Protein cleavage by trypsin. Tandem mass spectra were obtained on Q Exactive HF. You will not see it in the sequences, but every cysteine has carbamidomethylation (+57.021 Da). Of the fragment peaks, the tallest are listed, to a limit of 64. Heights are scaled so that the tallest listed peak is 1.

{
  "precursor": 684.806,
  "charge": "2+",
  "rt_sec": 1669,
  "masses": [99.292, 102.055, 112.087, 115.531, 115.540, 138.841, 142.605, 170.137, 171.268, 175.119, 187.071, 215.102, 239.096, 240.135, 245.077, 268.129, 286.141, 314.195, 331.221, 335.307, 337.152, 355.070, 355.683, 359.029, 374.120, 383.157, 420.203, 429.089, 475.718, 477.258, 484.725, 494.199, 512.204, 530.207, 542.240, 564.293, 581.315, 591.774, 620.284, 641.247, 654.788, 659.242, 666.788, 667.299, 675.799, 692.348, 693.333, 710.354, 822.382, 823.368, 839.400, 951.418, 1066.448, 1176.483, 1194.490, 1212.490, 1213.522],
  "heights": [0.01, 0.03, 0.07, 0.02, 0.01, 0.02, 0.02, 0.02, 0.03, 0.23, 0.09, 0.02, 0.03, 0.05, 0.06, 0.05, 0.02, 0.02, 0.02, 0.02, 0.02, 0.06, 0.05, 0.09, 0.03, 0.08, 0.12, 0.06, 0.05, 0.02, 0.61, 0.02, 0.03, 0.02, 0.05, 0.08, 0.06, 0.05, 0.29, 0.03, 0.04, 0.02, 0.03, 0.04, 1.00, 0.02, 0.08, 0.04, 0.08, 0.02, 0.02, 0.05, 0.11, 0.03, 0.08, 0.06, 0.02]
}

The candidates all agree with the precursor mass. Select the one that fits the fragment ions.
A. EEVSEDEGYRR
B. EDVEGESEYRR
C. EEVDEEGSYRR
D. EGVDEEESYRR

It's D: EGVDEEESYRR. Ion types: b and y; matched: 4 for A, 11 for B, 5 for C and 16 for D.

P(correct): 0.99
Assignments: y1 (175.119), y2 (331.221), y4 (581.315), y5 (710.354), y5^2+ (355.683), y6 (839.400), y6^2+ (420.203), y7^2+ (484.725), y8^2+ (542.240), y9^2+ (591.774), y10^2+ (620.284), b2 (187.071), b3 (286.141), b5 (530.207), b6 (659.242), b10 (1194.490), y2-NH3 (314.195), y3-NH3 (477.258), y4-NH3 (564.293), y5-H2O (692.348), y5-NH3 (693.333), y6-NH3 (822.382), y7-NH3 (951.418), y7-H2O^2+ (475.718), y8-NH3 (1066.448), b3-H2O (268.129), b4-H2O (383.157), b5-H2O (512.204), b6-H2O (641.247), b10-H2O (1176.483), a1 (102.055), p-H2O^2+ (675.799), int VD (215.102), int DE (245.077), int DEE (374.120), imm(R-NH3) (112.087)